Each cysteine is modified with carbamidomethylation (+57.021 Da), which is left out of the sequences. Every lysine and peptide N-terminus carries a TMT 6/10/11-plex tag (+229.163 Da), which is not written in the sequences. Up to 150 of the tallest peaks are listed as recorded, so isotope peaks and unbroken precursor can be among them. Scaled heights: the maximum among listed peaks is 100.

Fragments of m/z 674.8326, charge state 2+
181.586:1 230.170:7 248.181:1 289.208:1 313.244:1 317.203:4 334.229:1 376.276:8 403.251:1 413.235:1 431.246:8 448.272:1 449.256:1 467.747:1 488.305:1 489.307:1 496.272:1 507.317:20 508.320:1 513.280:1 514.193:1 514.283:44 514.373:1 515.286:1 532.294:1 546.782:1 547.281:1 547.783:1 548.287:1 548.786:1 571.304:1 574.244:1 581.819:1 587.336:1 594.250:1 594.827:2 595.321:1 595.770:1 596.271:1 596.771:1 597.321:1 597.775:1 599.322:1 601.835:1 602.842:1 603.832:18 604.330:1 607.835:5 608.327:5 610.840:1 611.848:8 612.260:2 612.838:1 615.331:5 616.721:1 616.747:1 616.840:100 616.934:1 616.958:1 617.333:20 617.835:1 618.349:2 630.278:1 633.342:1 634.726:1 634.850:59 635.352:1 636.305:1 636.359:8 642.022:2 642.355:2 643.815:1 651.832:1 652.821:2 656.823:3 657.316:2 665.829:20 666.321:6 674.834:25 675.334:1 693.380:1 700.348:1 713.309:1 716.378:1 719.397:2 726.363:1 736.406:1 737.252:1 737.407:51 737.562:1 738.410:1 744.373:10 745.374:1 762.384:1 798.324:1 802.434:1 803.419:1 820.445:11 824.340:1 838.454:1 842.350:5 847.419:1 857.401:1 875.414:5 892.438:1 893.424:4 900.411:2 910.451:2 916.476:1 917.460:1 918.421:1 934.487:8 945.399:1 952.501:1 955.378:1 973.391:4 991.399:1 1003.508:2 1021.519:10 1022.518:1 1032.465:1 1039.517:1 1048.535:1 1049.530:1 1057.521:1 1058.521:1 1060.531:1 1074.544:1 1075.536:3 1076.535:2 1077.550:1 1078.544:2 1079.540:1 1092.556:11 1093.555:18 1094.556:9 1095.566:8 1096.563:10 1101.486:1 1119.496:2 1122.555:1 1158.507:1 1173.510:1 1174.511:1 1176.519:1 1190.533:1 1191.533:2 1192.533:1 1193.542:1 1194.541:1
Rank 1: SNT[Phospho]TEMK
Confidence: firm
Alternative assignments: nothing close
Modified residues: phosphorylation on T3
Elemental formula: C47[13C]8H96N11[15N]2O21PS
Monoisotopic mass: 1347.6511 Da
Mass error: -0.3 ppm
Bonds covered: 6 of 6
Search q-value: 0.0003
Organism: Plasmodium falciparum
Residues whose order the peaks leave open: none
What each peak is: y4 = 737.407; b3-H3PO4 = 514.283; precursor++ = 674.834; precursor-H2O++ = 665.829; y2 = 507.317; y5-H3PO4 = 820.445; b5-H3PO4 = 744.373; y3 = 636.359; y6-H3PO4 = 934.487; b2 = 431.246; y1 = 376.276; cleaved tag = 230.170; precursor-NH3++ = 666.321; b5 = 842.350; b6-H3PO4 = 875.414; b4-H3PO4 = 615.331; b6 = 973.391; b1 = 317.203; b3 = 612.260; y3-H2O = 618.349; y5-H2O = 900.411; y4-H2O = 719.397; y4 isotope = 738.410; a2 = 403.251; y6 = 1032.465; a1 = 289.208; b5-H2O = 824.340; b3-H3PO4 isotope = 515.286; b2-H2O = 413.235; y5 = 918.421; precursor++ isotope = 675.334; b3-H2O = 594.250; y6-H3PO4++ = 467.747; y2 isotope = 508.320; b5-H3PO4 isotope = 745.374; b6-H2O = 955.378; y2-H2O = 489.307; a6 = 945.399; b4 = 713.309

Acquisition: Sample from Plasmodium falciparum 3D7. The sample: strain: 3D7 DiCre PP7-HA:loxP; material: schizonts (saponin-lysed parasite pellet); medium: RPMI 1640 with Albumax II in human erythrocytes; extract: SMOAC phosphopeptide enrichment, basic reversed-phase fractionation; tmt channels: vehicle (DMSO) vs rapamycin-induced PP7 disruption, 5 each; fraction: fraction 4. Proteins were proteolysed with trypsin. Acquisition: CID on Orbitrap Eclipse.